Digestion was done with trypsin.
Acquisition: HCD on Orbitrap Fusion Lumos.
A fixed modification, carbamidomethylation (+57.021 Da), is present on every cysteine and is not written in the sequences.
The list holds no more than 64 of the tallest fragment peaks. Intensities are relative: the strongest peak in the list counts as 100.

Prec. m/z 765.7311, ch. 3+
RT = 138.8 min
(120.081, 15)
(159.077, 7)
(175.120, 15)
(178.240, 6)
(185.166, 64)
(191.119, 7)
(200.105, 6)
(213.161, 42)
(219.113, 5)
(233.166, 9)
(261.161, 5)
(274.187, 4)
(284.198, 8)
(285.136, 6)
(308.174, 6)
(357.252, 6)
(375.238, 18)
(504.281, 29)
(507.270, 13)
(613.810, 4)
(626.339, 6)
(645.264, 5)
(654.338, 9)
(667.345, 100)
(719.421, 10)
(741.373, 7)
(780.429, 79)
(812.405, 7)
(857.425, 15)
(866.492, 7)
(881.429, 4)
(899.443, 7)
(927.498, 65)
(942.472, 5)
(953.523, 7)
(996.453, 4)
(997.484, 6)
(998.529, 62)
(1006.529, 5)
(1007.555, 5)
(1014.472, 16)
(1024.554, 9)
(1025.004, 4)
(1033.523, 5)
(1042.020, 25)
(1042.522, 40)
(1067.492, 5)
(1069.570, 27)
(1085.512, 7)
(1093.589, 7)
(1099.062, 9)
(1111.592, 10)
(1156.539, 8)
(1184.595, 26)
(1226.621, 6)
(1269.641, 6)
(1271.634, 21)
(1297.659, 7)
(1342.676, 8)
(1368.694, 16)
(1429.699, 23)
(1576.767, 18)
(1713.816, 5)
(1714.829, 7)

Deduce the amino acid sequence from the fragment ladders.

Since the precursor at m/z 765.7311 has charge 3+, its neutral mass is 2294.171 Da.

y ladder as read from the C-terminus, with water plus a proton (19.018) as the base:
y1 175.120: +156.102 = R
y2 274.187: +99.067 = V
y3 375.238: +101.051 = T
y4 504.281: +129.043 = E
y5 667.345: +163.064 = Y
y6 780.429: +113.084 = L/I
y7 927.498: +147.069 = F
y8 998.529: +71.031 = A
y9 1069.570: +71.041 = A
y10 1184.595: +115.025 = possibly D
y11 1271.634: +87.039 = S
y12 1342.676: +71.042 = A
y13 1429.699: +87.023 = S
y14 1576.767: +147.068 = F
y15 1713.816: +137.049 = H
How far from the last y ion to MH+? 581.36 = an unread stretch

b ions, from the N-terminus, starting at a proton (1.007):
b2 213.161: +212.154 = a mass that would fit L/I + V
b3 284.198: +71.037 = A
b ion 719.421: +435.223 = an unread stretch
b ion 866.492: +147.071 = F
b ion 953.523: +87.031 = S
b ion 1024.554: +71.031 = A
b ion 1111.592: +87.038 = S
b ion 1226.621: +115.029 = possibly D
b ion 1297.659: +71.038 = A
b ion 1368.694: +71.035 = A

b 284.198 plus y 1713.816 differs from the neutral mass plus two protons by 298.17 = an unread stretch

So far the sequence reads <212.154>A<298.17>HFSAS<115.029>AAFLYETVR, with masses in place of the unread parts. L = Leu or Ile.

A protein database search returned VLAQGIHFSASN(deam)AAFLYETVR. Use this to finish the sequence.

212.154 Da is VL, whose residues add up to 212.152.
298.17 Da is QGI, whose residues add up to 298.164.
115.029 Da is N(deam), whose residues add up to 115.027.
The peptide's calculated mass is 2294.170 Da.

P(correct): 0.99
Explained peaks: {"imm(F)": 120.081, "int SA": 159.077, "y1": 175.120, "a2": 185.166, "int AF-CO": 191.119, "int AQ": 200.105, "b2": 213.161, "int AF": 219.113, "int FL-CO": 233.166, "int FL": 261.161, "y2": 274.187, "b3": 284.198, "int HF": 285.136, "int GIH": 308.174, "y3": 375.238, "y4": 504.281, "b12 2+": 613.810, "y5": 667.345, "b7": 719.421, "y6": 780.429, "y15 2+": 857.425, "b8": 866.492, "y7": 927.498, "y17 2+": 942.472, "b9": 953.523, "y8": 998.529, "b10": 1024.554, "y19 2+": 1042.020, "y19 2+ isotope": 1042.522, "y9": 1069.570, "b11-H2O": 1093.589, "b11": 1111.592, "y10": 1184.595, "b12": 1226.621, "y11": 1271.634, "b13": 1297.659, "y12": 1342.676, "b14": 1368.694, "y13": 1429.699, "y14": 1576.767, "y15": 1713.816, "y15 isotope": 1714.829}